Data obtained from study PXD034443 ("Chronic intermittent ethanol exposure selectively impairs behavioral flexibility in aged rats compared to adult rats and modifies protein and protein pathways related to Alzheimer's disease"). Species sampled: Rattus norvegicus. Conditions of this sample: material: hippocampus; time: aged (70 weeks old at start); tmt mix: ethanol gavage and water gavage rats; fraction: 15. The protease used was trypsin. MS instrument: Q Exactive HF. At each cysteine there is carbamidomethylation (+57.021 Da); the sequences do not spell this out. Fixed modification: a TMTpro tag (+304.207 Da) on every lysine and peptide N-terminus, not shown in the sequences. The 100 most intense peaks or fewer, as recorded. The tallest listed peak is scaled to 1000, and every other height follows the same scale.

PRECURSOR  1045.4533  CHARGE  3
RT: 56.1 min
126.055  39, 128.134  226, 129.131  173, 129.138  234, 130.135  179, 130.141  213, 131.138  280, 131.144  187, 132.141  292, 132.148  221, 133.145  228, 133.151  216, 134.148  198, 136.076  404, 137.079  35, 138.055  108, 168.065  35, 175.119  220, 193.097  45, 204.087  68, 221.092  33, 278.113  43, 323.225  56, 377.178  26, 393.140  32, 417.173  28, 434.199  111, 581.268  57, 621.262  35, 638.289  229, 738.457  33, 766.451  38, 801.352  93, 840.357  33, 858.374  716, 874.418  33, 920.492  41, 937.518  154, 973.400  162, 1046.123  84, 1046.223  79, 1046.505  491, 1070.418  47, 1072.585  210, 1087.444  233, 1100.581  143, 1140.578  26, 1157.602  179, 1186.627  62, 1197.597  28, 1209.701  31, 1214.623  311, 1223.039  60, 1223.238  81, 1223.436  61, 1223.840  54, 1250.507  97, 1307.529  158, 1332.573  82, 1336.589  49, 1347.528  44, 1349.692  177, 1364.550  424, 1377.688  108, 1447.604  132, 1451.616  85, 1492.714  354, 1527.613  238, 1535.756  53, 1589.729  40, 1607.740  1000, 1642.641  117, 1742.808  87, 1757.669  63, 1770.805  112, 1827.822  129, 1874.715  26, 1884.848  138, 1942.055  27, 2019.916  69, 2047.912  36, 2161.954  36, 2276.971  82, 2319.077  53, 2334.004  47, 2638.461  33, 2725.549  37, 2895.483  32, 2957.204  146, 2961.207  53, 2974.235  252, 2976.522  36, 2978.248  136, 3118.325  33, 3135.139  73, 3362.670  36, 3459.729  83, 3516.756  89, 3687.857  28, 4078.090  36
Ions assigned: y1 = 175.119, y3 = 377.178, y4 = 434.199, y5 = 581.268, y6 = 638.289, y7 = 801.352, y8 = 858.374, y9 = 973.400, y10 = 1087.444, y11 = 1250.507, y12 = 1307.529, y13 = 1364.550, y14 = 1527.613, y15 = 1642.641, y16 = 1757.669, b4 = 766.451, b7 = 937.518, b8 = 1100.581, b9 = 1157.602, b10 = 1214.623, b11 = 1377.688, b12 = 1492.714, b13 = 1607.740, b14 = 1770.805, b15 = 1827.822, b16 = 1884.848, b17 = 2047.912, b18 = 2161.954, b19 = 2276.971, b20 = 2334.004, y4-NH3 = 417.173, y6-NH3 = 621.262, y8-H2O = 840.357, y10-NH3 = 1070.418, y13-NH3 = 1347.528, b7-NH3 = 920.492, b9-NH3 = 1140.578, b10-NH3 = 1197.597, b13-H2O = 1589.729, a4 = 738.457, a8 = 1072.585, a10 = 1186.627, a11 = 1349.692, a14 = 1742.808, a17 = 2019.916, internal YG-CO = 193.097, internal YG = 221.092, internal YN = 278.113, internal YND = 393.140, immonium Y = 136.076, tag reporter = 128.134, tag reporter = 129.131, tag reporter = 129.138, tag reporter = 130.135, tag reporter = 130.141, tag reporter = 131.138, tag reporter = 131.144, tag reporter = 132.141, tag reporter = 132.148, tag reporter = 133.145, tag reporter = 133.151, tag reporter = 134.148, immonium Y 13C = 137.079
Proposed sequence: R[Methyl]GAYGGGYGGYDDYGGYNDGYGFGSDR
How sure: 85%
Could also be: another sequence or form, probability 15%
Modifications: methylation on R1 | Elemental formula: C132[13C]7H185N35[15N]2O47 | Calculated mass: 3133.3399 Da | Error: -0.6 ppm | Bonds covered: 20 of 26 | Protein match: Heterogeneous nuclear ribonucleoprotein H2 (Hnrnph2, Q6AY09) | Residues: 233-259